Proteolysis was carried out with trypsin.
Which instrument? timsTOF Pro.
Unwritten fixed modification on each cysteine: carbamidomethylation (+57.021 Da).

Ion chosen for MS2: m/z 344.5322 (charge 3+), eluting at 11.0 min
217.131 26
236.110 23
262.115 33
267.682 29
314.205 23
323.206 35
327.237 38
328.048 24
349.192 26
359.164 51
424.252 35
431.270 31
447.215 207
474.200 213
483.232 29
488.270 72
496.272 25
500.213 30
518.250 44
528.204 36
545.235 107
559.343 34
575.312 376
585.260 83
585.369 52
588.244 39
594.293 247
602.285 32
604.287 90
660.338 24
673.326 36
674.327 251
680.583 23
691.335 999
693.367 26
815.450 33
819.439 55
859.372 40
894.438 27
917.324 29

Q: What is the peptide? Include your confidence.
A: LVKPFNDAK
Assignment confidence: 98%
Other contenders: none found

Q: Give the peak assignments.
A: 691.335 -> y6, 594.293 -> y5, 447.215 -> y4, 545.235 -> internal PFNDA, 819.439 -> y7, 585.369 -> b5, 673.326 -> y6-18, 262.115 -> internal FN

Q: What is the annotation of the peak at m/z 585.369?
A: At m/z 585.369 the ion is b5, which denotes the first 5 residues (LVKPF), charge 1+.

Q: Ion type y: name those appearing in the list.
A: y4, y5, y6 and y7.

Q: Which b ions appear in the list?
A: b5.